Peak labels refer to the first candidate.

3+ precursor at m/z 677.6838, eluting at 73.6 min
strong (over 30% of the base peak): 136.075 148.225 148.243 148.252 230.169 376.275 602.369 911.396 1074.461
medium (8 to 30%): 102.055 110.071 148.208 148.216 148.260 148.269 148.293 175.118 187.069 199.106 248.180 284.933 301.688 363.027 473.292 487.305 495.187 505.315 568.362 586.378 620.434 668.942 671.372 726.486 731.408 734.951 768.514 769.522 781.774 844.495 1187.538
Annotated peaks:
376.28 y_1
505.32 y_2
602.37 y_3
301.69 y_3 2+
731.41 y_4
844.50 y_5
911.40 b_8
1074.46 b_9
1187.54 b_10
487.31 y_2-H2O
102.06 imm(E)
110.07 imm(H)
136.08 imm(Y)
230.17 whole tag
Possible peptides:
  TGWHATEQYIIEPEK[TMT6plex] | firm, 99%
Mods: a TMT 6/10/11-plex tag on K15; Elemental formula: C90[13C]4H140N21[15N]O28; Calculated mass: 2030.0312 Da; Mass error: -0.8 ppm; Explained intensity: 48%; Bond coverage: 7 of 14; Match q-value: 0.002; Organism: Felis catus; Observed mass: 2030.030 Da; Order taken from the database: T1-Q8

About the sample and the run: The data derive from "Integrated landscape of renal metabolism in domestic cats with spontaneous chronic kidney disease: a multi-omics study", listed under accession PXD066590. Source organism: Felis catus. Experimental condition: material: kidney cortex. Proteins were subjected to digestion with trypsin. The measurements were made on Orbitrap Fusion Lumos.